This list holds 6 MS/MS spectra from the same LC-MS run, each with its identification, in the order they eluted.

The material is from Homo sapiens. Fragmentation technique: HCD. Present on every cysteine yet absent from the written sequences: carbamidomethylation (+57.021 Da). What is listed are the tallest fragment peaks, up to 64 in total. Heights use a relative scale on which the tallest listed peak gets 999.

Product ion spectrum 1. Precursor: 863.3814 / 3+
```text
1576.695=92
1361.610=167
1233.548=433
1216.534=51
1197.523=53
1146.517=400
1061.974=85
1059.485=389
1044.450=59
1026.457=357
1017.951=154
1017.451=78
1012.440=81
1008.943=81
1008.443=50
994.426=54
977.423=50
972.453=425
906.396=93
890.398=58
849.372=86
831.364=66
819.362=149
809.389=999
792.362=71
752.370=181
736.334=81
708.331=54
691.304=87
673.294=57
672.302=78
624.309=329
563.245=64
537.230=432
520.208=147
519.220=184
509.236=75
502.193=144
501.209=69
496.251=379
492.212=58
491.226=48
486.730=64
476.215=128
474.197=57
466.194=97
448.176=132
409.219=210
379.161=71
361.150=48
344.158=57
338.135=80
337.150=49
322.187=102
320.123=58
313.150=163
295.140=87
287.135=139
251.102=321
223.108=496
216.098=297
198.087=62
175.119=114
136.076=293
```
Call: SYSQAPSQYSQQSSSYGQQSSFR
Reliability: 99%
Mods: none; Explained intensity: 87%; Taxon: Homo sapiens
Ion assignments: 809.389 (y7); 223.108 (a2); 1233.548 (y11); 537.230 (b5); 972.453 (y8); 1146.517 (y10); 1059.485 (y9); 496.251 (y4); 1026.457 (y18^2+); 624.309 (y5); 251.102 (b2); 216.098 (internal SQ); 136.076 (imm Y); 409.219 (y3); 519.220 (b5-H2O); 752.370 (y6); 1361.610 (y12); 313.150 (internal PSQ); 1017.951 (y18-NH3^2+); 520.208 (b5-NH3); 287.135 (internal SQA); 476.215 (internal PSQY); 175.119 (y1); 322.187 (y2); 466.194 (b4); 1576.695 (y14); 295.140 (internal PSQ-H2O); 691.304 (internal PSQYSQ); 849.372 (b8); 1061.974 (y19^2+); 1012.440 (b9); 736.334 (y13-H2O^2+); 338.135 (b3); 1017.451 (y18-H2O^2+); 672.302 (y12-H2O^2+); 509.236 (a5); 792.362 (y7-NH3); 379.161 (internal YSQ); 831.364 (b8-H2O); 563.245 (internal PSQYS); 486.730 (y8^2+); 198.087 (internal SQ-H2O); 320.123 (b3-H2O); 344.158 (internal SQQ); 994.426 (b9-H2O); 361.150 (internal YSQ-H2O)

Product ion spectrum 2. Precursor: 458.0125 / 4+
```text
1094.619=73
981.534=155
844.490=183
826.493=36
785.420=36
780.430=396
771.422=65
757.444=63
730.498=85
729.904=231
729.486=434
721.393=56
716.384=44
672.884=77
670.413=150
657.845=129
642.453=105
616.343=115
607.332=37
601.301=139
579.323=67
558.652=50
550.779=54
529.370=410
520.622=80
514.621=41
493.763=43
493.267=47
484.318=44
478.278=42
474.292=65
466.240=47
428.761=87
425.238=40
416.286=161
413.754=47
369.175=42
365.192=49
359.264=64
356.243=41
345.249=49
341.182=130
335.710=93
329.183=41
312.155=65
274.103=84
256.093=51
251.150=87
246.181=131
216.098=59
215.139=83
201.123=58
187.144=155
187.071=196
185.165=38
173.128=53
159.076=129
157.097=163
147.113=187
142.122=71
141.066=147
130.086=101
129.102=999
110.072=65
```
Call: GVITNIHLHSSPVDLVK
Reliability: 99%
Mods: none; Explained intensity: 55%; Taxon: Homo sapiens
Ion assignments: 129.102 (a2); 780.430 (y14^2+); 729.904 (y13^2+); 147.113 (y1); 157.097 (b2); 187.144 (internal IT-CO); 981.534 (y9); 670.413 (y6); 246.181 (y2); 616.343 (y11^2+); 130.086 (y1-NH3); 335.710 (y6^2+); 251.150 (internal IH); 215.139 (internal IT); 520.622 (y14^3+); 672.884 (y12^2+); 1094.619 (y10); 771.422 (y14-H2O^2+); 110.072 (imm H); 312.155 (internal PVD); 474.292 (y4); 359.264 (y3); 757.444 (y7); 216.098 (internal TN); 721.393 (y13-NH3^2+); 365.192 (internal NIH); 466.240 (internal TNIH); 478.278 (internal NIHL); 329.183 (internal ITN); 425.238 (internal PVDL); 607.332 (y11-H2O^2+)

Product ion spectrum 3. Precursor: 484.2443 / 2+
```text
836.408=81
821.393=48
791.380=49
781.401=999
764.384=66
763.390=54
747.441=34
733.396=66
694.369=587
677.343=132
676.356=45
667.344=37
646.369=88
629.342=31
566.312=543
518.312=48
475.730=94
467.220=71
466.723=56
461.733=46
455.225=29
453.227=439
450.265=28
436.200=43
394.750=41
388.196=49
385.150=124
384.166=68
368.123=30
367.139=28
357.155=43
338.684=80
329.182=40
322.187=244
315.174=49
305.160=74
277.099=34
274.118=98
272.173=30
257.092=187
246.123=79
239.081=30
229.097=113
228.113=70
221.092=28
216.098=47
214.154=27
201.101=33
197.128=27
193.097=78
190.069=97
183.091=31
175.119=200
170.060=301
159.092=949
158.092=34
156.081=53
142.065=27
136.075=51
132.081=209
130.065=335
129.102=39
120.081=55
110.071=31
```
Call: WSQIMFR
Reliability: 99%
Mods: none; Explained intensity: 62%; Taxon: Homo sapiens
Ion assignments: 781.401 (y6); 159.092 (imm W); 694.369 (y5); 566.312 (y4); 453.227 (y3); 322.187 (y2); 175.119 (y1); 677.343 (y5-NH3); 385.150 (b3-NH3); 274.118 (b2); 475.730 (parent-NH3^2+); 246.123 (a2); 305.160 (y2-NH3); 384.166 (b3-H2O); 120.081 (imm F); 763.390 (y6-H2O); 216.098 (internal SQ); 436.200 (y3-NH3); 329.182 (internal SQI); 158.092 (y1-NH3)

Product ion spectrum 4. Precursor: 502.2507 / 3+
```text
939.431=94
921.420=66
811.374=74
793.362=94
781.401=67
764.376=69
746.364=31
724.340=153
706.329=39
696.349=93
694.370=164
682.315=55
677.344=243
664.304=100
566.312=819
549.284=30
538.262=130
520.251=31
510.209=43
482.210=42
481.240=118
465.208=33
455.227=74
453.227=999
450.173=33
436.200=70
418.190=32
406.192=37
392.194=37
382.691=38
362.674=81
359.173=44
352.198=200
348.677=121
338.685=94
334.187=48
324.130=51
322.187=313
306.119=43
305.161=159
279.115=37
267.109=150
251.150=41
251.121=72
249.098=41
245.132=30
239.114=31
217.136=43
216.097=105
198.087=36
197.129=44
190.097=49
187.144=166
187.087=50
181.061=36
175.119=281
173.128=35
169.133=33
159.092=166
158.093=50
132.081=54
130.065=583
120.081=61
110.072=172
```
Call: TLHEGWSQIMFR
Reliability: 99%
Mods: none; Explained intensity: 79%; Taxon: Homo sapiens
Ion assignments: 453.227 (y3); 566.312 (y4); 322.187 (y2); 175.119 (y1); 677.344 (y5-NH3); 352.198 (b3); 110.072 (imm H); 187.144 (a2); 159.092 (imm W); 694.370 (y5); 305.161 (y2-NH3); 724.340 (b6); 267.109 (internal HE); 538.262 (b5); 481.240 (b4); 216.097 (internal SQ); 939.431 (b8); 793.362 (b7-H2O); 696.349 (a6); 362.674 (b6^2+); 811.374 (b7); 251.121 (internal MF-CO); 436.200 (y3-NH3); 764.376 (y6-NH3); 781.401 (y6); 921.420 (b8-H2O); 120.081 (imm F); 324.130 (internal HEG); 158.093 (y1-NH3); 334.187 (b3-H2O); 197.129 (b2-H2O); 306.119 (internal HEG-H2O); 217.136 (internal IM-CO); 510.209 (internal HEGW); 249.098 (internal HE-H2O); 251.150 (internal LH); 706.329 (b6-H2O); 382.691 (y6-NH3^2+); 406.192 (b7^2+); 279.115 (internal MF); 198.087 (internal SQ-H2O); 520.251 (b5-H2O); 239.114 (internal HE-CO); 549.284 (y4-NH3); 245.132 (internal IM)

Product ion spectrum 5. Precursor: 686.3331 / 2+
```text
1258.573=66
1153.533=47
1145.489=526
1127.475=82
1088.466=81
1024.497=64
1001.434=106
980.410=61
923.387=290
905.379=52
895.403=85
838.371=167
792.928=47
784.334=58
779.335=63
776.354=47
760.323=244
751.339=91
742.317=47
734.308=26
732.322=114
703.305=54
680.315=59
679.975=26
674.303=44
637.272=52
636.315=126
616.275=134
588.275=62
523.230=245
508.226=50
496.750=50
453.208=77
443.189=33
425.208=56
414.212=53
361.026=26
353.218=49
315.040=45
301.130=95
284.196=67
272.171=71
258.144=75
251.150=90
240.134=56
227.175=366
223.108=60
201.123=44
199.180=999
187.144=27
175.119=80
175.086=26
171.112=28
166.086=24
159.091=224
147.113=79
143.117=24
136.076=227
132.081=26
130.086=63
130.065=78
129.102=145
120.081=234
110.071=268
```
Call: LLGSYSDLHYGF
Reliability: 99%
Mods: none; Explained intensity: 60%; Taxon: Homo sapiens
Ion assignments: 199.180 (a2); 1145.489 (y10); 227.175 (b2); 110.071 (imm H); 523.230 (y4); 120.081 (imm F); 136.076 (imm Y); 838.371 (y7); 636.315 (y5); 1001.434 (y8); 301.130 (internal HY); 751.339 (y6); 251.150 (internal LH); 1127.475 (y10-H2O); 1088.466 (y9); 453.208 (internal SDLH); 258.144 (internal LGS); 284.196 (b3); 1258.573 (y11); 223.108 (y2); 240.134 (internal LGS-H2O); 414.212 (internal LHY); 353.218 (b4-H2O); 171.112 (internal LG); 166.086 (y1); 143.117 (internal LG-CO)

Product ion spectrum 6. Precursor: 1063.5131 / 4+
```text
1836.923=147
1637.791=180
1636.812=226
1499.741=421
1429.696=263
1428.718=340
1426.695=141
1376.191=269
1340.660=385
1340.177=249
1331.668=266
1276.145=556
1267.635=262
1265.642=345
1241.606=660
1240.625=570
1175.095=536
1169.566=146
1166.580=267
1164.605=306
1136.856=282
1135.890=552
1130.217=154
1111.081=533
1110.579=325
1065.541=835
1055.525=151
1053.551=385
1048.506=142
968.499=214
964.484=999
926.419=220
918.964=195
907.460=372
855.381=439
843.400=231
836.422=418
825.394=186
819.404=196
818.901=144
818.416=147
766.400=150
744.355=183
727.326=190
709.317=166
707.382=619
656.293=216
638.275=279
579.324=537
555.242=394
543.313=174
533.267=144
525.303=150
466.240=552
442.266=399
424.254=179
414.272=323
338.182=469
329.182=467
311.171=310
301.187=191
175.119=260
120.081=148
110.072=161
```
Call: (+42.01)-GSLITCATPSGPTDTAQAMENGLVSLHAYTVTGAEQIQYR
Reliability: 99%
Mods: acetylation on the N-terminus; Explained intensity: 68%; Taxon: Homo sapiens
Ion assignments: 964.484 (y8); 1065.541 (y9); 707.382 (y5); 1240.625 (y22^2+); 1276.145 (y23^2+); 466.240 (y3); 1135.890 (y32^3+); 579.324 (y4); 1175.095 (y21^2+); 1111.081 (y20^2+ isotope); 338.182 (y2); 329.182 (internal VTGA); 1499.741 (y13); 836.422 (y6); 555.242 (internal PSGPTD); 1053.551 (y19^2+); 907.460 (y7); 1265.642 (y11); 1428.718 (y12); 1110.579 (y20^2+); 1164.605 (y10); 1166.580 (y21-NH3^2+); 1331.668 (y24-NH3^2+); 1267.635 (y23-NH3^2+); 175.119 (y1); 1340.177 (y24^2+); 1636.812 (y14); 968.499 (y17^2+); 819.404 (y6-NH3); 918.964 (y16^2+); 110.072 (imm H); 1055.525 (y29^3+); 1836.923 (y16); 818.416 (y6-H2O); 1169.566 (y33^3+); 533.267 (y9^2+); 818.901 (y14^2+); 1048.506 (y9-NH3)